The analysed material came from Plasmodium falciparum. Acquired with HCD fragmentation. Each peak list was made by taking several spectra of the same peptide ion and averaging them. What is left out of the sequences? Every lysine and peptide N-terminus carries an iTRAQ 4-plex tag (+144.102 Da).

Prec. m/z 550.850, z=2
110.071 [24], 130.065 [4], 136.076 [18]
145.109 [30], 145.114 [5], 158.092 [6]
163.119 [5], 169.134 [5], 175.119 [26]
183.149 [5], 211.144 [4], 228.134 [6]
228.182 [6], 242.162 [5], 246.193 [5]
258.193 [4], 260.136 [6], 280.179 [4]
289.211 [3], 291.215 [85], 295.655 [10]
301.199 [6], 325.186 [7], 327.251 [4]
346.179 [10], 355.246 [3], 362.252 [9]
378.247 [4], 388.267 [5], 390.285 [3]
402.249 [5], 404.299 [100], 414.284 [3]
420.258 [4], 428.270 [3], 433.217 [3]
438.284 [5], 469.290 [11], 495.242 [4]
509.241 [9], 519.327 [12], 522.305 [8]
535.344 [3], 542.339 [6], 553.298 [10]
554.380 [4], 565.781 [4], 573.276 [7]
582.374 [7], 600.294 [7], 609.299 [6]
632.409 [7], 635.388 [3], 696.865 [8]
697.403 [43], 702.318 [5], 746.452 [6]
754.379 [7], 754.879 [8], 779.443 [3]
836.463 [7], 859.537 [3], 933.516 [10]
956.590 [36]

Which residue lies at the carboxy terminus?
K (lysine).

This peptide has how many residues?
Peptide length = 7 residues.

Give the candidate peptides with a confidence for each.
PLNLDIK
How sure: 99%

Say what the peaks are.
145.109: intact tag | 228.134: int(LN) | 242.162: b1 | 291.215: y1 | 327.251: a2 | 355.246: b2 | 404.299: y2 | 469.290: b3 | 519.327: y3 | 542.339: precursor-NH3²⁺ | 554.380: a4 | 582.374: b4 | 632.409: y4 | 697.403: b5 | 746.452: y5 | 859.537: y6

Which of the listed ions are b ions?
b1, b2, b3, b4 and b5.

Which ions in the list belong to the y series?
y1, y2, y3, y4, y5 and y6.

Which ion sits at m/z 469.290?
m/z 469.290 corresponds to b3, i.e. the first 3 residues (PLN), charge 1+.